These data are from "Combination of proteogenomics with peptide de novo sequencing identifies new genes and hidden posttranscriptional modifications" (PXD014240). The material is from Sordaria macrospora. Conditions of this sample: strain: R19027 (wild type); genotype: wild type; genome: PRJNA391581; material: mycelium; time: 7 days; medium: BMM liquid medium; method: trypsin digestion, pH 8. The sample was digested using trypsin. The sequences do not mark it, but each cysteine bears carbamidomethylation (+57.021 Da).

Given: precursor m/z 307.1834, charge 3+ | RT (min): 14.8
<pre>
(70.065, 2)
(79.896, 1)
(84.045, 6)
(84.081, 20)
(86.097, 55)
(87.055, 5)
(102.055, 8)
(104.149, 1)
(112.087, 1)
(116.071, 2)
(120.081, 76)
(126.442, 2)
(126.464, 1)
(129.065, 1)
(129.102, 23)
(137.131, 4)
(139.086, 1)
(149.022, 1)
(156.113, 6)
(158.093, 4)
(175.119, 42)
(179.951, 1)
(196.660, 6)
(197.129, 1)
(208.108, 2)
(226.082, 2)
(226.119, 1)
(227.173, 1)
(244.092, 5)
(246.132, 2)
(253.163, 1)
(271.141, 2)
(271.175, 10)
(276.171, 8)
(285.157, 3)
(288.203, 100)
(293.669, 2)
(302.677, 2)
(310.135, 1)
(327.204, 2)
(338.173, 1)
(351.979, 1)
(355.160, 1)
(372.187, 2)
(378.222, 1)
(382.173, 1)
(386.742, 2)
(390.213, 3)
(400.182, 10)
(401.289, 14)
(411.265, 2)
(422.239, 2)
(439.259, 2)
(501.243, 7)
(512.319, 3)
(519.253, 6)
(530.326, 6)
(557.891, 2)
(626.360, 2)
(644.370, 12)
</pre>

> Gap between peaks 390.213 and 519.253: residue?
The distance between the peaks is 129.040, which fits the residue mass of glutamate (E), 129.043.

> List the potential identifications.
FKNELIR [99%]

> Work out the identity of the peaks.
288.203: y2; 120.081: imm F; 86.097: imm L/I; 175.119: y1; 84.081: imm K-NH3; 401.289: y3; 644.370: y5; 271.175: y2-NH3; 102.055: imm E; 276.171: b2; 501.243: b4-H2O; 519.253: b4; 530.326: y4; 84.045: imm E-H2O; 244.092: int(NE); 87.055: imm N; 158.093: y1-NH3; 390.213: b3; 512.319: y4-H2O; 626.360: y5-H2O; 226.082: int(NE-H2O); 372.187: int(KNE); 386.742: y6^2; 378.222: y6-NH3^2; 112.087: imm R-NH3

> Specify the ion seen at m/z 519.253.
At m/z 519.253 the ion is b4, which denotes the first 4 residues (FKNE), charge 1+.